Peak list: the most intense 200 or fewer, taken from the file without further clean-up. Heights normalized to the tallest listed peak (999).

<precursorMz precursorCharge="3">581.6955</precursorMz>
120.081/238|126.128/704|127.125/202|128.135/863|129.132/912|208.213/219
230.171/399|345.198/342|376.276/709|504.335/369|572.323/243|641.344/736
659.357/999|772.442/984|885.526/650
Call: (+229.16)-DINSIILGALQK(+229.16) (confidence 99%)
Mods: a TMT 6/10/11-plex tag on the N-terminus and a TMT 6/10/11-plex tag on K12
Theoretical neutral mass: 1742.0708 Da
Error: -3.5 ppm
Intensity explained: 95%
Bond coverage: 7 of 11
Taxon: Danio rerio
Neutral mass: 1742.065 Da
Stretches of unproven order: I2-N3, L7-L10
Identified fragments:
126.128 reporter ion
127.125 reporter ion
128.135 reporter ion
129.132 reporter ion
230.171 intact tag
345.198 b1
376.276 y1
504.335 y2
572.323 b3
641.344 b4-H2O
659.357 b4
772.442 b5
885.526 b6

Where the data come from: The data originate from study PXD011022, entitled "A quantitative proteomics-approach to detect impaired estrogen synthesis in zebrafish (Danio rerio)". Derived from Danio rerio. Sample details: material: testis; time: 21 days exposure. The protease used was trypsin. MS used: Q Exactive.